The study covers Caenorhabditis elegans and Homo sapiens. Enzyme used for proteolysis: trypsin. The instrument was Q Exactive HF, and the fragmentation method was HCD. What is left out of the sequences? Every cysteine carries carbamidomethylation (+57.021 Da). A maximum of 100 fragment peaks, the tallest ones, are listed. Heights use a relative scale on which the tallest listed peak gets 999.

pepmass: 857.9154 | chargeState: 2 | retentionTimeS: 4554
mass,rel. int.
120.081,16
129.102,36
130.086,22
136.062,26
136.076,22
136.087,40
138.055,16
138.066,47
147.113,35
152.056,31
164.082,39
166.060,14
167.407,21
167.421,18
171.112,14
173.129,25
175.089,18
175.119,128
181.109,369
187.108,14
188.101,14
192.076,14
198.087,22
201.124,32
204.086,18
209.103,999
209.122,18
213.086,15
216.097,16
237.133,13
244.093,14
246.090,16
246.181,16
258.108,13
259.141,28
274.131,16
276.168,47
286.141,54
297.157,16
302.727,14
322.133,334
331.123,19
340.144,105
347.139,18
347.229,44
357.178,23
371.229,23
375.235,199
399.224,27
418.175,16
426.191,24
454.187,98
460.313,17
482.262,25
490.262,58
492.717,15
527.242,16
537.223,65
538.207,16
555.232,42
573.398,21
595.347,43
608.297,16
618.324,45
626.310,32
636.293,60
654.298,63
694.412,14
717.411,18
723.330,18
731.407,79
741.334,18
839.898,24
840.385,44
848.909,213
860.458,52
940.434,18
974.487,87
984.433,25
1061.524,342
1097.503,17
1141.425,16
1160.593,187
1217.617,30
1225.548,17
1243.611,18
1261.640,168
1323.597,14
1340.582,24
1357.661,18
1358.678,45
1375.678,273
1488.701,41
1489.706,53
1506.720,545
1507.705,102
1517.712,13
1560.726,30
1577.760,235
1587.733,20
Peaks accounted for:
209.103,b2
1506.720,y13
181.109,a2
1061.524,y9
322.133,b3-H2O
1375.678,y12
1577.760,y14
848.909,p-H2O²⁺
375.235,y3
1160.593,y10
1261.640,y11
175.119,y1
340.144,b3
454.187,b4
974.487,y8
731.407,y6
537.223,b5-H2O
654.298,b6
636.293,b6-H2O
490.262,y4
1489.706,y13-NH3
860.458,y7
276.168,y2
618.324,y5
555.232,b5
1488.701,y13-H2O
201.124,internal TV
626.310,a6
1560.726,y14-NH3
259.141,y2-NH3
173.129,internal TV-CO
984.433,b9
1340.582,b12
426.191,a4
357.178,internal NEL
198.087,internal NT-H2O
331.123,internal SNE
723.330,b7-H2O
1357.661,y12-H2O
347.139,internal MNT
741.334,b7
1097.503,b10
538.207,b5-NH3
246.090,internal MN
216.097,internal NT
418.175,internal AMNT
527.242,a5
492.717,b9²⁺
188.101,internal NT-CO
244.093,internal NE
187.108,internal VS
Sequences that fit: {"HAMNTVSNELQDVTR": "very strong, 99%"}
Chemical formula: C69H115N23O26S
Explained intensity: 81%
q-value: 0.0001
Source protein: Vesicle-trafficking protein SEC22b (sec-22, Q94241)
Residues the ladder does not order: none